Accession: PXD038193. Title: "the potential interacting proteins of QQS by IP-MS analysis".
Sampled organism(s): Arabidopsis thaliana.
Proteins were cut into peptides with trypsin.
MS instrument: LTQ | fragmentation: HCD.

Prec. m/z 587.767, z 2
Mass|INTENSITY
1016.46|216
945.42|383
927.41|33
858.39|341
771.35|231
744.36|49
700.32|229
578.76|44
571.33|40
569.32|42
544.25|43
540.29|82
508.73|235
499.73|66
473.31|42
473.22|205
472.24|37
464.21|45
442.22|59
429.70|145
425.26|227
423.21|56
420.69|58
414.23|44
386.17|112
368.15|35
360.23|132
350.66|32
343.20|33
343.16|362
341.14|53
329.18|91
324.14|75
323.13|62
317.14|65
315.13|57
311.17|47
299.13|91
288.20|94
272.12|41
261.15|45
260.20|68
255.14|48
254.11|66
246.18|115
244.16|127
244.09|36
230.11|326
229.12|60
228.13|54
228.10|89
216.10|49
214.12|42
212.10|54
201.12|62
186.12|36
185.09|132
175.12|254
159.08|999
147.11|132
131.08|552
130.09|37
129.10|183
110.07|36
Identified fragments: 175.12: y1, 288.20: y2, 425.26: y3, 540.29: y4, 700.32: y5, 350.66: y5(2+), 771.35: y6, 858.39: y7, 429.70: y7(2+), 945.42: y8, 473.22: y8(2+), 1016.46: y9, 508.73: y9(2+), 544.25: y10(2+), 159.08: b2, 230.11: b3, 317.14: b4, 420.69: y7-H2O(2+), 927.41: y8-H2O, 464.21: y8-H2O(2+), 499.73: y9-H2O(2+), 212.10: b3-H2O, 299.13: b4-H2O, 131.08: a2, 578.76: precursor-H2O(2+), 110.07: Imm-H
Potential peptides: {"SAASSAC[+57.0215]DHIR": "99%"}
Elemental formula: C45H75N17O18S; Share of listed intensity explained: 64%; Specificity: one end was not made by the enzyme; Stretches of unproven order: none